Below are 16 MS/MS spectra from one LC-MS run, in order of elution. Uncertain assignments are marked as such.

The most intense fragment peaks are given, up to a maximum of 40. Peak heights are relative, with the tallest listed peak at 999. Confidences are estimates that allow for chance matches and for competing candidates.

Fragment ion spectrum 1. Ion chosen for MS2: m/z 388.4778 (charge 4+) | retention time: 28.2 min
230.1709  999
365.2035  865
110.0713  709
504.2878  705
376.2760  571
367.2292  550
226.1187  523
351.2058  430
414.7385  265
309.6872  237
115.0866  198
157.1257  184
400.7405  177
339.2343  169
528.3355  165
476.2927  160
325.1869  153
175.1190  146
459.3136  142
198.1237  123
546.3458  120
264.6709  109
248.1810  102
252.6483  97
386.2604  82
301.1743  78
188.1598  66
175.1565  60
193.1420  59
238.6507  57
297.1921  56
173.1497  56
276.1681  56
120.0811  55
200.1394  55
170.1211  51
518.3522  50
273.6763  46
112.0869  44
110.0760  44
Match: (+229.16)-HHPQVLSM(+15.99)K(+229.16)
Assignment confidence: very strong
Theoretical neutral mass: 1549.8805 Da
Bonds covered: 6 of 8
Matched peaks: 230.1709 is cleaved tag; 365.2035 is b4^2+; 110.0713 is Imm-H; 504.2878 is b2; 376.2760 is y1; 367.2292 is b1; 226.1187 is internal PQ; 414.7385 is b5^2+; 339.2343 is a1; 476.2927 is a2; 325.1869 is internal PQV; 459.3136 is y2-CH4SO; 198.1237 is internal PQ-CO; 546.3458 is y3-CH4SO; 252.6483 is b2^2+; 301.1743 is b3^2+

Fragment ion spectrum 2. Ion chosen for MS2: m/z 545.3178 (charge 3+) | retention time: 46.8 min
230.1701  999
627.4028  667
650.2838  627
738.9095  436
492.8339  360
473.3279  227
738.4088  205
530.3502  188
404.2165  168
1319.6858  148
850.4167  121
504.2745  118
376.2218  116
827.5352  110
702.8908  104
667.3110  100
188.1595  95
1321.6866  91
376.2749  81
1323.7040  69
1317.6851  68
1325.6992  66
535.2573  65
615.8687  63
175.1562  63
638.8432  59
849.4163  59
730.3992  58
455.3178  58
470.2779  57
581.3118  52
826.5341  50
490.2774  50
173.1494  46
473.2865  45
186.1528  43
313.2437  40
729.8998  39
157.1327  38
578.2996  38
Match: [+229.1629]-C[+71.0371]MDK[+229.1629]PGPK[+229.1629]
Assignment confidence: strong
Matched peaks: 230.1701 is cleaved tag; 627.4028 is y4; 650.2838 is b3; 492.8339 is y5^2+; 473.3279 is y2; 530.3502 is y3; 404.2165 is b1; 504.2745 is b4^2+; 376.2218 is a1; 376.2749 is y1; 535.2573 is b2; 615.8687 is y7^2+; 455.3178 is y2-H2O; 581.3118 is b6^2+

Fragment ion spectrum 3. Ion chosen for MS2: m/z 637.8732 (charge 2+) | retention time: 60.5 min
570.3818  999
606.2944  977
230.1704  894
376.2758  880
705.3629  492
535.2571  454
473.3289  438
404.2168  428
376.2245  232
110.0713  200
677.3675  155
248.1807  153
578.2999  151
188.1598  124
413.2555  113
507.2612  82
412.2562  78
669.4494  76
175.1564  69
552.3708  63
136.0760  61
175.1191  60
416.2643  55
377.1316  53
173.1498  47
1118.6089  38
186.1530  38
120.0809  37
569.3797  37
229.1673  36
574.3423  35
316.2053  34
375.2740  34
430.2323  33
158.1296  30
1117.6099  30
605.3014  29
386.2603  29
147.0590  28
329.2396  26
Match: [+229.1629]-C[+71.0371]MAVPPK[+229.1629]
Assignment confidence: strong
Matched peaks: 570.3818 is y3; 606.2944 is b3; 230.1704 is cleaved tag; 376.2758 is y1; 705.3629 is b4; 535.2571 is b2; 473.3289 is y2; 404.2168 is b1; 376.2245 is a1; 677.3675 is a4; 578.2999 is a3; 507.2612 is a2; 669.4494 is y4; 552.3708 is y3-H2O

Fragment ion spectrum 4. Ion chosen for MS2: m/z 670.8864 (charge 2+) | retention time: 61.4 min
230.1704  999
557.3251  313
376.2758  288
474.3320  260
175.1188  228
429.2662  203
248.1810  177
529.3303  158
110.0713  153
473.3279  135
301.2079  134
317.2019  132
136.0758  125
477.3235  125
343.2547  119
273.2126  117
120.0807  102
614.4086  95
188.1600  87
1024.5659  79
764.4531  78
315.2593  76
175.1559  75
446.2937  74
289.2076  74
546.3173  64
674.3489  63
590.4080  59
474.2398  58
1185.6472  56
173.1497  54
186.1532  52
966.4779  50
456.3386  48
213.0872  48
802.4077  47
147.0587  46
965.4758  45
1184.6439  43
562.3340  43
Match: [+229.1629]-SPYC[+71.0371]ITK[+229.1629]
Assignment confidence: strong
Matched peaks: 230.1704 is cleaved tag; 376.2758 is y1; 317.2019 is b1; 136.0758 is Imm-Y; 477.3235 is y2; 1024.5659 is y6; 764.4531 is y4; 289.2076 is a1; 590.4080 is y3

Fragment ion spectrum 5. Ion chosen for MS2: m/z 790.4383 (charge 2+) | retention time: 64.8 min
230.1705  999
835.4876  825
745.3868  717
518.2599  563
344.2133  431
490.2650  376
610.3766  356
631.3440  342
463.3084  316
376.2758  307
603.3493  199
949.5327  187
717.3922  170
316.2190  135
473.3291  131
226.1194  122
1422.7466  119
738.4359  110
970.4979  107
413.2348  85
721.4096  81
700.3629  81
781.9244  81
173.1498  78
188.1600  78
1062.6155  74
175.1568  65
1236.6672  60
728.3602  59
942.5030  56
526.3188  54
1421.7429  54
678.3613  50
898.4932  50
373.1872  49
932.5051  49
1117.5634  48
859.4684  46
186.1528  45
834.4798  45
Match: [+229.1629]-NC[+71.0371]LNPQFSK[+229.1629]
Assignment confidence: strong
Matched peaks: 230.1705 is cleaved tag; 835.4876 is y5; 745.3868 is b4; 518.2599 is b2; 344.2133 is b1; 490.2650 is a2; 610.3766 is y3; 631.3440 is b3; 463.3084 is y2; 376.2758 is y1; 603.3493 is a3; 949.5327 is y6; 717.3922 is a4; 316.2190 is a1; 226.1194 is internal PQ; 738.4359 is y4; 970.4979 is b6; 721.4096 is y4-NH3; 781.9244 is p-NH3^2+; 1062.6155 is y7; 1236.6672 is y8; 728.3602 is b4-NH3; 942.5030 is a6; 373.1872 is internal PQF; 932.5051 is y6-NH3; 1117.5634 is b7

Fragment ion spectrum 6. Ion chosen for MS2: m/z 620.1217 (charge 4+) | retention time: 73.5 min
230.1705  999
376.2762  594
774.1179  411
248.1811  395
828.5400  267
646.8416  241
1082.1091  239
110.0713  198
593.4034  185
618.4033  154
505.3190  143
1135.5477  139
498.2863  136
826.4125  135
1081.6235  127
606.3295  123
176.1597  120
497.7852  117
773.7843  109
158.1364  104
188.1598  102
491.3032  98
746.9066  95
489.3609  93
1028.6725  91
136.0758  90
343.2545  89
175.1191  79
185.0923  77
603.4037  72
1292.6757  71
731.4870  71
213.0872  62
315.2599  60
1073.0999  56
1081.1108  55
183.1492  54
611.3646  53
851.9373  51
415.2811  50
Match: [+229.1629]-LK[+229.1629]EC[+71.0371]C[+71.0371]DK[+229.1629]PLLEK[+229.1629]
Assignment confidence: strong
Matched peaks: 230.1705 is cleaved tag; 376.2762 is y1; 828.5400 is y5; 646.8416 is b6^2+; 593.4034 is y6^2+; 618.4033 is y3; 505.3190 is y2; 343.2545 is b1; 1292.6757 is b6; 731.4870 is y4; 315.2599 is a1; 415.2811 is b3^2+

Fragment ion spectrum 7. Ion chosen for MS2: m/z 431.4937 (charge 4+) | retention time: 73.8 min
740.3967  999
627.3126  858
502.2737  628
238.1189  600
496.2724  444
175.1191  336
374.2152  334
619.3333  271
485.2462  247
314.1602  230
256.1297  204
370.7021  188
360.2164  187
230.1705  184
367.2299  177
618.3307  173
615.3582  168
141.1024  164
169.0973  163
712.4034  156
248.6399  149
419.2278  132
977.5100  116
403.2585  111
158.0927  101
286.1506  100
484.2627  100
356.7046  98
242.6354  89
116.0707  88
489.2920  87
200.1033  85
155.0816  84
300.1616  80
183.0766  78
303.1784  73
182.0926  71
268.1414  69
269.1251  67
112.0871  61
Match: (+229.16)-HEMLPASLIQAQR
Assignment confidence: very strong
Theoretical neutral mass: 1721.9450 Da
Bonds covered: 10 of 12
Matched peaks: 740.3967 is b4; 627.3126 is b3; 502.2737 is y4; 238.1189 is internal PAS-H2O; 496.2724 is b2; 175.1191 is y1; 374.2152 is y3; 485.2462 is y4-NH3; 314.1602 is b3^2+; 256.1297 is internal PAS; 370.7021 is b4^2+; 230.1705 is cleaved tag; 367.2299 is b1; 615.3582 is y5; 141.1024 is internal PA-CO; 169.0973 is internal PA; 712.4034 is a4; 248.6399 is b2^2+; 419.2278 is b5^2+; 977.5100 is b7-H2O; 158.0927 is y1-NH3; 286.1506 is y2-NH3; 484.2627 is y4-H2O; 200.1033 is internal QA; 303.1784 is y2; 112.0871 is Imm-R-NH3

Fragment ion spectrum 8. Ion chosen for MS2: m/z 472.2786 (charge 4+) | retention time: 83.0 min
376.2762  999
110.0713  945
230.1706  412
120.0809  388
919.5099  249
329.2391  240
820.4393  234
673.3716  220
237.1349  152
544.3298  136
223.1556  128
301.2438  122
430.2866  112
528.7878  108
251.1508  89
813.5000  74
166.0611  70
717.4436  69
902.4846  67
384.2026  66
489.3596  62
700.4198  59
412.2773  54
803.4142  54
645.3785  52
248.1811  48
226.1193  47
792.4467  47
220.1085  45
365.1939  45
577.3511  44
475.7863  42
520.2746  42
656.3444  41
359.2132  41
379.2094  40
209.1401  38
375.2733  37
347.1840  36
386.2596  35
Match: (+229.16)-VTNEFVHINNLK(+229.16)
Assignment confidence: very strong
Theoretical neutral mass: 1885.0827 Da
Bonds covered: 10 of 11
Matched peaks: 376.2762 is y1; 110.0713 is Imm-H; 230.1706 is cleaved tag; 120.0809 is Imm-F; 919.5099 is b6; 329.2391 is b1; 820.4393 is b5; 673.3716 is b4; 237.1349 is internal VH; 544.3298 is b3; 223.1556 is internal HI-CO; 301.2438 is a1; 430.2866 is b2; 528.7878 is b7^2+; 251.1508 is internal HI; 813.5000 is y5-NH3; 717.4436 is y4; 902.4846 is b6-NH3; 384.2026 is internal FVH; 489.3596 is y2; 700.4198 is y4-NH3; 412.2773 is b2-H2O; 803.4142 is b5-NH3; 645.3785 is a4; 792.4467 is a5; 365.1939 is internal HIN; 475.7863 is y6-NH3^2+; 520.2746 is b7-NH3^2+; 656.3444 is b4-NH3; 209.1401 is internal VH-CO

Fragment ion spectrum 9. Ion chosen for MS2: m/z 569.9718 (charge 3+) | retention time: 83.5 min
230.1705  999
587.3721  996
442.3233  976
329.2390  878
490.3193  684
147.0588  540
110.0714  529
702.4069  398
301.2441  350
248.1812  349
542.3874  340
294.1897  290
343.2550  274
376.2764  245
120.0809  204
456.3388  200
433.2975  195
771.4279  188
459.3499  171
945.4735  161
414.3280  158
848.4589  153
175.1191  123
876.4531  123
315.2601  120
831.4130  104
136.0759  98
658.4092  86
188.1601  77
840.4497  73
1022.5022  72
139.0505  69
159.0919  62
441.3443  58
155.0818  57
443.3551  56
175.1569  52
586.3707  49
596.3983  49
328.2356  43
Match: [+229.1629]-ILDMC[+71.0371]C[+71.0371]APGGK[+229.1629]
Assignment confidence: strong
Matched peaks: 230.1705 is cleaved tag; 587.3721 is y4; 490.3193 is y3; 702.4069 is b4; 294.1897 is y4^2+; 343.2550 is b1; 376.2764 is y1; 456.3388 is b2; 433.2975 is y2; 848.4589 is a5; 876.4531 is b5; 315.2601 is a1; 658.4092 is y5

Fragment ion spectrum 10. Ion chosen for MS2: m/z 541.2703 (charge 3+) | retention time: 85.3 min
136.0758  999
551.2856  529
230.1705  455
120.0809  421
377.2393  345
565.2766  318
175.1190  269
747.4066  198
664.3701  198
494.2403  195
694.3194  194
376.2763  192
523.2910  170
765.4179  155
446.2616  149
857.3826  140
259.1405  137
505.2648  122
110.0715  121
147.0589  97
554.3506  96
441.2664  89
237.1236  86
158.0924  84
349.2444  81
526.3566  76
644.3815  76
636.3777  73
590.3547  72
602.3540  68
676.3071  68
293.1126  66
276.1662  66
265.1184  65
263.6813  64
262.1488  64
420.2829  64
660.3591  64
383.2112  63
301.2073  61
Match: [+229.1629]-FC[+71.0371]LTYEASMTR
Assignment confidence: strong
Matched peaks: 136.0758 is Imm-Y; 551.2856 is b2; 230.1705 is cleaved tag; 120.0809 is Imm-F; 377.2393 is b1; 565.2766 is y5; 175.1190 is y1; 747.4066 is b4-H2O; 664.3701 is b3; 494.2403 is y4; 694.3194 is y6; 523.2910 is a2; 765.4179 is b4; 857.3826 is y7; 259.1405 is y2-NH3; 237.1236 is internal TY-CO; 158.0924 is y1-NH3; 349.2444 is a1; 636.3777 is a3; 676.3071 is y6-H2O; 293.1126 is internal YE; 276.1662 is y2; 265.1184 is internal TY

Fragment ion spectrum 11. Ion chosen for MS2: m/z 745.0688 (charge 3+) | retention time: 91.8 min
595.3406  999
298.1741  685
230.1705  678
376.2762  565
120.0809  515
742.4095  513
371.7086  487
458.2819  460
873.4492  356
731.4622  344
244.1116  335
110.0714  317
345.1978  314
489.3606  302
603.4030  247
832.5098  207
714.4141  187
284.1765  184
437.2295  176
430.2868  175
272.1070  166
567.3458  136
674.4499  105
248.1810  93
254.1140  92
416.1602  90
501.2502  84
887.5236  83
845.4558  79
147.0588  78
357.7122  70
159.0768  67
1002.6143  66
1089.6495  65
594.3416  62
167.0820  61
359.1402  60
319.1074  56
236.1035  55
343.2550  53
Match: [+229.1629]-DIHFMPC[+71.0371]SGLTGANLK[+229.1629]
Assignment confidence: weak
Not ruled out: [+229.1629]-DIHFMPC[+71.0371]SGLTGANIK[+229.1629] (very weak)
Leucine and isoleucine cannot be told apart here.
Matched peaks, assuming the first: 595.3406 is b3; 298.1741 is b3^2+; 230.1705 is cleaved tag; 376.2762 is y1; 120.0809 is Imm-F; 742.4095 is b4; 371.7086 is b4^2+; 458.2819 is b2; 873.4492 is b5; 731.4622 is y5; 244.1116 is internal PC[+71.0371]-CO; 110.0714 is Imm-H; 345.1978 is b1; 489.3606 is y2; 603.4030 is y3; 832.5098 is y6; 714.4141 is a4; 437.2295 is b5^2+; 430.2868 is a2; 272.1070 is internal PC[+71.0371]; 567.3458 is a3; 416.1602 is internal PC[+71.0371]SG; 845.4558 is a5; 159.0768 is internal TG; 1002.6143 is y8; 1089.6495 is y9; 359.1402 is internal PC[+71.0371]S; 319.1074 is internal C[+71.0371]SG

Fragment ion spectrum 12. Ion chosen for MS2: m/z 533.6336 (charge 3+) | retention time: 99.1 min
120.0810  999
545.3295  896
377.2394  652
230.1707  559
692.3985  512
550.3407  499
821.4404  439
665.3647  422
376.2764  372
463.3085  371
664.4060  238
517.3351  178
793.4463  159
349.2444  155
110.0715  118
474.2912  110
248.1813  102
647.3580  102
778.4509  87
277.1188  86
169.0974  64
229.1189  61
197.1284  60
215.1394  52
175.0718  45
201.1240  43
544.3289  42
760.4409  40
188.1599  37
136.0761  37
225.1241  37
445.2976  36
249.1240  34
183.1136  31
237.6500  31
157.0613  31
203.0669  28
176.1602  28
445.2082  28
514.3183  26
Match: (+229.16)-FPAFELDSSK(+229.16)
Assignment confidence: very strong
Theoretical neutral mass: 1597.8758 Da
Bonds covered: 9 of 9
Matched peaks: 120.0810 is Imm-F; 545.3295 is b3; 377.2394 is b1; 230.1707 is cleaved tag; 692.3985 is b4; 550.3407 is y3; 821.4404 is b5; 665.3647 is y4; 376.2764 is y1; 463.3085 is y2; 664.4060 is a4; 517.3351 is a3; 793.4463 is a5; 349.2444 is a1; 474.2912 is b2; 647.3580 is y4-H2O; 778.4509 is y5; 277.1188 is internal FE; 169.0974 is internal PA; 229.1189 is internal LD; 175.0718 is internal SS; 201.1240 is internal LD-CO; 760.4409 is y5-H2O; 445.2976 is y2-H2O; 249.1240 is internal FE-CO; 157.0613 is internal SS-H2O; 203.0669 is internal DS; 445.2082 is internal PAFE

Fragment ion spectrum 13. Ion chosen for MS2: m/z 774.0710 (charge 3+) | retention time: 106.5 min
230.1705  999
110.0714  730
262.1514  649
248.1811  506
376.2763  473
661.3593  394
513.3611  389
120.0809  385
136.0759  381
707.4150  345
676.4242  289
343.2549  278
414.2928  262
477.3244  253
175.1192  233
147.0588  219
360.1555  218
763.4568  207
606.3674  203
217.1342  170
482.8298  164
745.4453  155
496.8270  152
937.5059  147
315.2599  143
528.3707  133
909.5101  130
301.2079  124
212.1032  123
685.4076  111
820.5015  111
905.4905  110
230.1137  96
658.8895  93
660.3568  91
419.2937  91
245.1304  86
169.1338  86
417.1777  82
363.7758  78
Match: [+229.1629]-IAVYSC[+71.0371]PFDGM[+15.9949]ITETK[+229.1629]
Assignment confidence: strong
Matched peaks: 230.1705 is cleaved tag; 376.2763 is y1; 513.3611 is b3; 120.0809 is Imm-F; 136.0759 is Imm-Y; 707.4150 is y4; 676.4242 is b4; 343.2549 is b1; 414.2928 is b2; 477.3244 is y2; 360.1555 is internal PFD; 763.4568 is b5; 606.3674 is y3; 217.1342 is internal PF-CO; 745.4453 is b5-H2O; 937.5059 is b6; 315.2599 is a1; 909.5101 is a6; 820.5015 is y5; 245.1304 is internal PF; 417.1777 is internal PFDG

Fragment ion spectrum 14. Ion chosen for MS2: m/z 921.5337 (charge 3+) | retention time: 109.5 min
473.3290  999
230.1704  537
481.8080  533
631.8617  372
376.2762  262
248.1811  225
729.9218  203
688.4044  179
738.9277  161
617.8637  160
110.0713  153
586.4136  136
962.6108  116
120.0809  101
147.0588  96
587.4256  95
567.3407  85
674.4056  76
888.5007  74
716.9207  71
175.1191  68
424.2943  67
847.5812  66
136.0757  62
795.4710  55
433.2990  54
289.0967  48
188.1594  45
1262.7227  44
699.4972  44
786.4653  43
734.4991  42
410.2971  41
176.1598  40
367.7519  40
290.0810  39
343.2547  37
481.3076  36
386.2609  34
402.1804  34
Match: [+229.1629]-K[+229.1629]FLDGNELTLADC[+71.0371]NLLPK[+229.1629]
Assignment confidence: strong
Matched peaks: 473.3290 is y2; 230.1704 is cleaved tag; 481.8080 is b4^2+; 631.8617 is b7^2+; 376.2762 is y1; 729.9218 is b9-H2O^2+; 688.4044 is b8^2+; 738.9277 is b9^2+; 586.4136 is y3; 962.6108 is b4; 120.0809 is Imm-F; 587.4256 is b1; 567.3407 is b6^2+; 888.5007 is b12^2+; 424.2943 is b3^2+; 847.5812 is b3; 795.4710 is b10^2+; 289.0967 is internal C[+71.0371]N; 1262.7227 is b7; 699.4972 is y4; 786.4653 is b10-H2O^2+; 734.4991 is b2; 367.7519 is b2^2+; 290.0810 is internal DC[+71.0371]; 402.1804 is internal C[+71.0371]NL

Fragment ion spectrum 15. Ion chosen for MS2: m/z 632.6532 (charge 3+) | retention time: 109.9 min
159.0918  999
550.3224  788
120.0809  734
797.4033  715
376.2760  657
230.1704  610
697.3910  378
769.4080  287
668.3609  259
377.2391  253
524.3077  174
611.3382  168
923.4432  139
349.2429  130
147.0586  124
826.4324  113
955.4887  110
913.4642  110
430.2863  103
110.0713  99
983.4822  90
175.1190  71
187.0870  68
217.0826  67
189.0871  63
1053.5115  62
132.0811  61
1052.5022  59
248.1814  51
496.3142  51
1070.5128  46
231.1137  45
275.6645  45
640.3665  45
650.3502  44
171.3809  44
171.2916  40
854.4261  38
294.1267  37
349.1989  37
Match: [+229.1629]-FFSGEWSEFC[+71.0371]K[+229.1629]
Assignment confidence: strong
Matched peaks: 159.0918 is Imm-W; 550.3224 is y2; 120.0809 is Imm-F; 797.4033 is b5; 376.2760 is y1; 230.1704 is cleaved tag; 697.3910 is y3; 769.4080 is a5; 668.3609 is b4; 377.2391 is b1; 524.3077 is b2; 611.3382 is b3; 349.2429 is a1; 826.4324 is y4; 955.4887 is a6; 913.4642 is y5; 983.4822 is b6; 217.0826 is internal SE; 189.0871 is internal SE-CO; 1053.5115 is b7-H2O isotope; 1052.5022 is b7-H2O; 496.3142 is a2; 1070.5128 is b7; 275.6645 is y2^2+; 640.3665 is a4; 650.3502 is b4-H2O; 349.1989 is y3^2+

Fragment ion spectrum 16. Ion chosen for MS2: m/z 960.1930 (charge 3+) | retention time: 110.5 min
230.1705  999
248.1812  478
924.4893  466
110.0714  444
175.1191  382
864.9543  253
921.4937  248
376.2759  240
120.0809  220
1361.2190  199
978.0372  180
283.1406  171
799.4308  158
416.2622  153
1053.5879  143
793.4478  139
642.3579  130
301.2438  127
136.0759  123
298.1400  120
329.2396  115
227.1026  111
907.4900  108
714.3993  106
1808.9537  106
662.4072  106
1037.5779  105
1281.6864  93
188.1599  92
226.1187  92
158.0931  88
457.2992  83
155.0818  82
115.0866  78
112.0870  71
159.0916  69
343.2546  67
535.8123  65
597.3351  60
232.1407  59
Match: (+229.16)-VQQELSRPGMLEMLLPGQPEAVAR
Assignment confidence: strong
Theoretical neutral mass: 2877.5408 Da
Bonds covered: 11 of 23
Matched peaks: 230.1705 is cleaved tag; 924.4893 is y9; 175.1191 is y1; 864.9543 is b13^2+; 921.4937 is b14^2+; 978.0372 is b15^2+; 283.1406 is internal PGQ; 799.4308 is b12^2+; 416.2622 is y4; 1053.5879 is b7-NH3; 642.3579 is y6; 301.2438 is a1; 298.1400 is internal PEA; 329.2396 is b1; 227.1026 is internal PE; 714.3993 is b4; 1808.9537 is y17; 1037.5779 is y10; 1281.6864 is y12; 226.1187 is internal QP; 158.0931 is y1-NH3; 457.2992 is b2; 155.0818 is internal PG; 112.0870 is Imm-R-NH3; 535.8123 is b7^2+

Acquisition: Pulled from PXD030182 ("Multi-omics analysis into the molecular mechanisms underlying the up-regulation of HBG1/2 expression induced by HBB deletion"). The biological material was derived from Homo sapiens. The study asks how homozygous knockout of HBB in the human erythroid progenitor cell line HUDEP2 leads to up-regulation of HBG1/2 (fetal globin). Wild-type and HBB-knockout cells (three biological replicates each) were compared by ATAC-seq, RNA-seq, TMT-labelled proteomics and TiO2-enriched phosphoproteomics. Conditions of this sample: strain: HUDEP2; material: cells; mixed conditions: wild type and HBB knockout. The sample was digested using trypsin. The mass spectrometer used was LTQ Orbitrap, with HCD as the fragmentation method.